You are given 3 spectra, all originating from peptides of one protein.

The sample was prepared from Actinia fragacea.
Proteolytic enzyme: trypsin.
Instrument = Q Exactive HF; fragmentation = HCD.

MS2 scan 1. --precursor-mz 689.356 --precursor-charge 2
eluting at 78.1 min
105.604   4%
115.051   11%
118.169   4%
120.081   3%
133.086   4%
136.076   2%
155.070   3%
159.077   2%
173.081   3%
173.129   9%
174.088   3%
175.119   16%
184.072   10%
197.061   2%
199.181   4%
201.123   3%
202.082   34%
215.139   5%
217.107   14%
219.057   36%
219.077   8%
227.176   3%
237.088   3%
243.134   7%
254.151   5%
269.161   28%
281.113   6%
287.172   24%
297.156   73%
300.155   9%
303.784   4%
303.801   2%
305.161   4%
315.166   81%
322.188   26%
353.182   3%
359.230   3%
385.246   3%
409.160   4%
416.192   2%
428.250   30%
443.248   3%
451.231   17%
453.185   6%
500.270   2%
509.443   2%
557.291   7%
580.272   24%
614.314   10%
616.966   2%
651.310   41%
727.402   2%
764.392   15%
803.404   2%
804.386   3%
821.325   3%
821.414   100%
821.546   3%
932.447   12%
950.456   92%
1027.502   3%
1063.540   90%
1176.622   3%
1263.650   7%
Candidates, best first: {"[Carbamyl]-ASILEGLAEEFR": "90%"}
Fragment assignments: 175.12 y_1 | 322.19 y_2 | 451.23 y_3 | 580.27 y_4 | 651.31 y_5 | 764.39 y_6 | 821.41 y_7 | 950.46 y_8 | 1063.54 y_9 | 1176.62 y_10 | 1263.65 y_11 | 115.05 b_1 | 202.08 b_2 | 315.17 b_3 | 428.25 b_4 | 557.29 b_5 | 614.31 b_6 | 727.40 b_7 | 305.16 y_2-NH3 | 803.40 y_7-H2O | 804.39 y_7-NH3 | 932.45 y_8-H2O | 184.07 b_2-H2O | 297.16 b_3-H2O | 174.09 a_2 | 287.17 a_3 | 173.13 internal SI-CO | 199.18 internal IL-CO | 201.12 internal SI | 215.14 internal LE-CO | 227.18 internal IL | 243.13 internal LE | 300.16 internal LEG | 443.25 internal SILE | 120.08 imm(F)

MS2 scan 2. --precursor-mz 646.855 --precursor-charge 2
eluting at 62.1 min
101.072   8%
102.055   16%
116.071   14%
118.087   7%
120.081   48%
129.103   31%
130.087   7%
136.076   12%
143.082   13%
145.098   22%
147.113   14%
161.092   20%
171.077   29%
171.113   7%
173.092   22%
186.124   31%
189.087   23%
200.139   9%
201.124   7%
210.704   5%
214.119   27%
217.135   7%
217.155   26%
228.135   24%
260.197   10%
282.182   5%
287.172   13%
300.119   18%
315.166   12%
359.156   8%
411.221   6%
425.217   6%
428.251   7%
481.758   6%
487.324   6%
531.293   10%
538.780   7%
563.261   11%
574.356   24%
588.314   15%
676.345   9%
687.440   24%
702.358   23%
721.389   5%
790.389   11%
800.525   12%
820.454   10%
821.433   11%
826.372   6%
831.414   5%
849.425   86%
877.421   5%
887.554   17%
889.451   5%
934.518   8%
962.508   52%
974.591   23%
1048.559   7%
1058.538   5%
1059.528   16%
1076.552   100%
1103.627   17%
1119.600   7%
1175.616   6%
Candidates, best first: {"KASPFGGGFINVV": "99%"}
Fragment assignments: 118.09 y_1 | 217.16 y_2 | 200.14 b_2 | 287.17 b_3 | 531.29 b_5 | 588.31 b_6 | 702.36 b_8 | 849.43 b_9 | 425.22 b_9^2 | 962.51 b_10 | 481.76 b_10^2 | 1076.55 b_11 | 538.78 b_11^2 | 1175.62 b_12 | 831.41 b_9-H2O | 1058.54 b_11-H2O | 1059.53 b_11-NH3 | 821.43 a_9 | 934.52 a_10 | 1048.56 a_11 | 186.12 internal NV-CO | 214.12 internal NV | 228.14 internal IN | 563.26 internal PFGGGF | 120.08 imm(F)

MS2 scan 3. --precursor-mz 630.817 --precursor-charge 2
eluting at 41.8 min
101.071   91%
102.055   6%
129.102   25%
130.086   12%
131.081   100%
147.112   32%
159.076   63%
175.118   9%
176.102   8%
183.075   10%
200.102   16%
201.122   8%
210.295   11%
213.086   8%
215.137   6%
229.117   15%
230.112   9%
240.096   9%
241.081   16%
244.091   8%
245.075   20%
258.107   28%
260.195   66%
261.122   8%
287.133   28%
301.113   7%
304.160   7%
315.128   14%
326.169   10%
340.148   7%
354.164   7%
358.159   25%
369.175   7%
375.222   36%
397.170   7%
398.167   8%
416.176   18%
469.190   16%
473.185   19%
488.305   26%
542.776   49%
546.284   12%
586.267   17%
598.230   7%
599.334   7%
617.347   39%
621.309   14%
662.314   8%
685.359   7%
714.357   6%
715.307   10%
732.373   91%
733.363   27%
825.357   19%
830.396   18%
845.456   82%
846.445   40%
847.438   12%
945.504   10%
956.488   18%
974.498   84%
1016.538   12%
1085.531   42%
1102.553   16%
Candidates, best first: {"SAQELDELDLK": "99%"}
Fragment assignments: 147.11 y_1 | 260.20 y_2 | 375.22 y_3 | 488.31 y_4 | 617.35 y_5 | 732.37 y_6 | 845.46 y_7 | 974.50 y_8 | 1102.55 y_9 | 159.08 b_2 | 287.13 b_3 | 416.18 b_4 | 129.10 y_1-H2O | 130.09 y_1-NH3 | 599.33 y_5-H2O | 714.36 y_6-H2O | 956.49 y_8-H2O | 1085.53 y_9-NH3 | 542.78 y_9-H2O^2 | 398.17 b_4-H2O | 131.08 a_2 | 200.10 internal AQ | 201.12 internal LD-CO | 229.12 internal LD | 230.11 internal QE-CO | 240.10 internal QE-H2O | 245.08 internal DE | 258.11 internal QE | 340.15 internal ELD-H2O | 358.16 internal ELD | 473.19 internal DELD | 101.07 imm(Q) | 102.06 imm(E)

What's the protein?
RNA-binding protein 25-like isoform X1 (LOC116309075, A0A6P8J6Q8, Actinia tenebrosa).

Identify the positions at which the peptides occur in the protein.
ASILEGLAEEFR (201-212), SAQELDELDLK (228-238), KASPFGGGFINVV (310-322).

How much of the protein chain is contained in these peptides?
36 out of 441 residues (8%).